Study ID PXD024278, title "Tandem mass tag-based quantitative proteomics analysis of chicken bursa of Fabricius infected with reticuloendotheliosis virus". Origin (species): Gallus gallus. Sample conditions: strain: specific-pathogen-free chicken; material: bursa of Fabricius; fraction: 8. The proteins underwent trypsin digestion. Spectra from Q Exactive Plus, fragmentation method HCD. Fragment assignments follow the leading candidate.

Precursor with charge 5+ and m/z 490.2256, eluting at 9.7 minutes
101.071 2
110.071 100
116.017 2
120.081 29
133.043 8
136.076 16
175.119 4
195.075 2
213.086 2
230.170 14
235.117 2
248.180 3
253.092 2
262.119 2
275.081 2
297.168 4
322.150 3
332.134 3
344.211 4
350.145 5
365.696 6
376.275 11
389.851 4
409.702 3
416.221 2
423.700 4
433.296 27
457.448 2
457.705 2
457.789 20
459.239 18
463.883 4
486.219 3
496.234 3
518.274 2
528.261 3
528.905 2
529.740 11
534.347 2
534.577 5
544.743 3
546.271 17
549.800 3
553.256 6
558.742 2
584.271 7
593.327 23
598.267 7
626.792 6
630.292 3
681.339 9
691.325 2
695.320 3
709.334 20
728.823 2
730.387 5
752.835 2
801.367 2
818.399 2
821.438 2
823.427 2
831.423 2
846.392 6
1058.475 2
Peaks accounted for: 376.275: y1; 433.296: y2; 593.327: y3; 297.168: y3^2; 730.387: y4; 365.696: y4^2; 416.221: y5^2; 496.234: y6^2; 553.256: y7^2; 626.792: y8^2; 695.320: y9^2; 463.883: y9^3; 752.835: y10^2; 801.367: y11^2; 534.577: y11^3; 344.211: b1; 459.239: b2; 546.271: b3; 709.334: b4; 846.392: b5; 423.700: b5^2; 1058.475: b7; 529.740: b7^2; 598.267: b8^2; 728.823: b10^2; 486.219: b10^3; 544.743: y7-NH3^2; 528.261: b3-H2O; 691.325: b4-H2O; 518.274: a3; 681.339: a4; 818.399: a5; 213.086: internal-PD; 235.117: internal-HP; 253.092: internal-DH; 262.119: internal-FN; 275.081: internal-NC[+57.0215]; 350.145: internal-HPD; 110.071: Imm-H; 120.081: Imm-F; 133.043: Imm-C(cam); 136.076: Imm-Y; 230.170: intact tag
Sequence: [+229.1629]-NDSYHPDHFNC[+57.0215]THC[+57.0215]GK[+229.1629]
Match probability: 99%
Also possible: none close
PTMs: a TMT 6/10/11-plex tag on the N-terminus, carbamidomethylation on C11, carbamidomethylation on C14 and a TMT 6/10/11-plex tag on K16
Elemental formula: C98[13C]8H153N29[15N]2O32S2
Cleavages seen: 15 of 15
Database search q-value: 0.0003
From protein: LIM domain-containing protein (LIMS2, A0A8V0ZQ85)
Residues: 197-212
Organism: Gallus gallus
Precursor neutral mass: 2446.092 Da
Order taken from the database: none